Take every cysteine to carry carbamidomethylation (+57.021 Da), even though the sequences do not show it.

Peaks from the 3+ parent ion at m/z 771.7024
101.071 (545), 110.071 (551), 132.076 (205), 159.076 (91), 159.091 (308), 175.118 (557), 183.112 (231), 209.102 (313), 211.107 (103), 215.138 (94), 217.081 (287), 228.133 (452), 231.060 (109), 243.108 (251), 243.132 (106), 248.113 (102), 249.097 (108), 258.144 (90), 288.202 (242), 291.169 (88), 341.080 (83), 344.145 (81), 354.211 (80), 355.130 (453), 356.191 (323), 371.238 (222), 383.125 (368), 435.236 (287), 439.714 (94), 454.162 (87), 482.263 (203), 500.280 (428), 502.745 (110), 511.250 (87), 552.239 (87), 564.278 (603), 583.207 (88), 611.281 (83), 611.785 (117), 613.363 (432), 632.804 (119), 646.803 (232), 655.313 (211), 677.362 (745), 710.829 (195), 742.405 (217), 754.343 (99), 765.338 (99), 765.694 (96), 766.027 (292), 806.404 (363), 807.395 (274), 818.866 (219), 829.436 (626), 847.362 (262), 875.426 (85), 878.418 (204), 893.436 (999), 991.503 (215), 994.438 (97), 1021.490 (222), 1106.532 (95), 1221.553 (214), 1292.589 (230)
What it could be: {"INQWQHAIDDAQSELEM(+15.99)LR": "99%"}
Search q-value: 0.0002
Protein: BMA-IFB-1, isoform b (bma-ifb-1, A0A0J9XVJ6)
Assignments:
| m/z | ion |
|---|---|
| 175.118 | y1 |
| 288.202 | y2 |
| 435.236 | y3 |
| 564.278 | y4 |
| 677.362 | y5 |
| 806.404 | y6 |
| 893.436 | y7 |
| 1021.490 | y8 |
| 511.250 | y8^2 |
| 228.133 | b2 |
| 356.191 | b3 |
| 878.418 | b7 |
| 439.714 | b7^2 |
| 991.503 | b8 |
| 1106.532 | b9 |
| 1221.553 | b10 |
| 611.281 | b10^2 |
| 1292.589 | b11 |
| 646.803 | b11^2 |
| 710.829 | b12^2 |
| 754.343 | b13^2 |
| 818.866 | b14^2 |
| 371.238 | y3-CH4SO |
| 500.280 | y4-CH4SO |
| 613.363 | y5-CH4SO |
| 742.405 | y6-CH4SO |
| 829.436 | y7-CH4SO |
| 211.107 | b2-NH3 |
| 765.694 | parent-H2O^3 |
| 766.027 | parent-NH3^3 |
| 209.102 | int HA |
| 215.138 | int EL-CO |
| 217.081 | int SE |
| 231.060 | int DD |
| 243.108 | int NQ |
| 243.132 | int EL |
| 344.145 | int IDD |
| 101.071 | imm Q |
| 110.071 | imm H |
| 159.091 | imm W |
| 611.785 | b10^2 iso1 |

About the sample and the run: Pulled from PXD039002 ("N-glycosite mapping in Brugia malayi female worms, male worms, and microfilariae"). Sample species: Brugia malayi. Proteins were cut into peptides with trypsin. Instrument used: Q Exactive. Fragmentation used: HCD.